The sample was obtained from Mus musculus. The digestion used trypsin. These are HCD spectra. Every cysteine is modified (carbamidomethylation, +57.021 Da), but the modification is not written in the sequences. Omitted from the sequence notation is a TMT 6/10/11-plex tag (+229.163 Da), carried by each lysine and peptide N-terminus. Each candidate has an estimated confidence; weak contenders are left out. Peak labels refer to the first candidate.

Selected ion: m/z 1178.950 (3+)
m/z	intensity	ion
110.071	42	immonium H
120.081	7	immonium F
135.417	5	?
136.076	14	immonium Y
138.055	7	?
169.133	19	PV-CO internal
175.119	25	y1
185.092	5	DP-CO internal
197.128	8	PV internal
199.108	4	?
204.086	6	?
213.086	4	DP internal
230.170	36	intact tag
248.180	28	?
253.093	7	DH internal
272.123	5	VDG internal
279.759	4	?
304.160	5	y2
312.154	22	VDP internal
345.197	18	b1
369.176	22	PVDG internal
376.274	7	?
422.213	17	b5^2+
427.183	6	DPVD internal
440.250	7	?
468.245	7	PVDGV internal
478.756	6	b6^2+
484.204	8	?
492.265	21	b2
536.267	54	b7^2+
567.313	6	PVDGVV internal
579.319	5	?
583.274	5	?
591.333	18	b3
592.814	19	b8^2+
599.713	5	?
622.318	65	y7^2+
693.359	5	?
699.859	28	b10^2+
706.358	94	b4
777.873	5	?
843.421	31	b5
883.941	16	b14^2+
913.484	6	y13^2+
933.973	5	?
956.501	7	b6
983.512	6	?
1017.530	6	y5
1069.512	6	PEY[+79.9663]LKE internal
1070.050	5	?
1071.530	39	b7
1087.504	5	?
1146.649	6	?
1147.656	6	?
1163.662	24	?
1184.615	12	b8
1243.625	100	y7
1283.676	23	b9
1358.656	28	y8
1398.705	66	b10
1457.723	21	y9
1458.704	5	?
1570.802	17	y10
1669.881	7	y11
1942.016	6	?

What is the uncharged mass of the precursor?
By the relation M = (m/z − 1.00728) × 3, M is 3533.828 Da.

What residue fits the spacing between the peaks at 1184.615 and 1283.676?
They sit 99.061 apart, and that matches valine (V) (residue mass 99.068).

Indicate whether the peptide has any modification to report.
Yes, the peptide has phosphorylation on Y22.

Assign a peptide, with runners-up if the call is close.
DFVDHIDLVDPVDGVVLVDPEY[+79.9663]LKER 0.99

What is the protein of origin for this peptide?
Beta-arrestin-1 (Arrb1, Q8BWG8), residues 26 to 51.

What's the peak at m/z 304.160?
You are looking at y2 at m/z 304.160, which corresponds to the last 2 residues (ER), charge 1+.